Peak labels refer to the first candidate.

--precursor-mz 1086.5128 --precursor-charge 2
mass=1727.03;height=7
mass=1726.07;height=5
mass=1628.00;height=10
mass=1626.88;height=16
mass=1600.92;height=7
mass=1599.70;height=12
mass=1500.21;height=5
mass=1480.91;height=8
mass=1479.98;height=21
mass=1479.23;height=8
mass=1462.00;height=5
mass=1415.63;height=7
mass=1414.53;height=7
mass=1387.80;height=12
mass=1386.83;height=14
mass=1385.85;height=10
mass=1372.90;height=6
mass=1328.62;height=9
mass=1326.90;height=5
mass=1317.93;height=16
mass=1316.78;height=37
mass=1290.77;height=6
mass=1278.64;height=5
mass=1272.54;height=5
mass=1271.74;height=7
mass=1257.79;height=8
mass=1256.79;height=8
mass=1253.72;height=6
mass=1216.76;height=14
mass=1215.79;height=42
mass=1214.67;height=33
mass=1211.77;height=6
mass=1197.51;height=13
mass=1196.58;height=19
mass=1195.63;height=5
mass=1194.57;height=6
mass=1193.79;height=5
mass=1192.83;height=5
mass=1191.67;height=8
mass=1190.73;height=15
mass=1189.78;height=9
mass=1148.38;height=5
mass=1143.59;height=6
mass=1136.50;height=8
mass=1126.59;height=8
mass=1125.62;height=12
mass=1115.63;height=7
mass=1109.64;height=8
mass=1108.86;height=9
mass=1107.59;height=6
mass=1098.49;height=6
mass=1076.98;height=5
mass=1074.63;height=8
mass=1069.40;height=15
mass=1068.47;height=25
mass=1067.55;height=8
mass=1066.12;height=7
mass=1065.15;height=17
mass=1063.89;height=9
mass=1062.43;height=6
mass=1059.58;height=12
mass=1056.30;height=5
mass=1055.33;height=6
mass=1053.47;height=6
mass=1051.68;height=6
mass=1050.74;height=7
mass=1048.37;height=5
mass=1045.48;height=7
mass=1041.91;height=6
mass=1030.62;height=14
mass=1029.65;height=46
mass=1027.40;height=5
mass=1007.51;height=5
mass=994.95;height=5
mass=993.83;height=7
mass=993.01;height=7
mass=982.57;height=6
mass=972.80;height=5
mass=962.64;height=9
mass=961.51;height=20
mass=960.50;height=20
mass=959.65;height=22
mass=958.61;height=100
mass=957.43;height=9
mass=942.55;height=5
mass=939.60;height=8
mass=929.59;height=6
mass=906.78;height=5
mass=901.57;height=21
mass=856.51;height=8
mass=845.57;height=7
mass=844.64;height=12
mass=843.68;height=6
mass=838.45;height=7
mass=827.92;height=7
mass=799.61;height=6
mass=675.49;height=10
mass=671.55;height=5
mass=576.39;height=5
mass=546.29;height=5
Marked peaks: y6 (576.39); y7 +V (675.49); y9 +PE (901.57); y10 +G (958.61); y11 +A (1029.65); y12 +W (1215.79); y13 +T (1316.78); y15 +FY (1626.88); y16 +V (1726.07); b5 (546.29); b7 +FY (856.51); b8 +T (957.43); b9 +W (1143.59); b10 +A (1214.67); b11 +G (1271.74); b7-H2O (838.45); b8-H2O (939.60); b9-H2O (1125.62); b10-H2O (1196.58); a9 (1115.63); y10 isotope (959.65); y11 isotope (1030.62); b9-H2O isotope (1126.59); b10-H2O isotope (1197.51); y12 isotope (1216.76); y13 isotope (1317.93); y15 isotope (1628.00); y16 isotope (1727.03)
Rank 1: ESDDVFYTWAGPEVAVASTK (confidence 99%)
Modified residues: none
Chemical formula: C98H142N22O34
Precursor mass error: +2.4 ppm
Bonds covered: 9 of 19
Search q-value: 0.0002
Protein's organism: Clostridioides difficile
Measured neutral mass: 2171.011 Da

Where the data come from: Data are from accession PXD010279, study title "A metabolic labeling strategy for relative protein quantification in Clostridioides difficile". Taxon: Clostridioides difficile 630. Conditions of this sample: strain: 630Δerm; material: cells; extract: cytosolic protein fraction; medium: brain heart infusion (BHI) complex medium; time: late exponential phase; internal standard: 15N-labelled cells grown on 15N-CDCM. Enzyme: trypsin. Instrument: LTQ Orbitrap Velos (fragmentation by CID). Expect fragment mass errors of up to 0.5 m/z.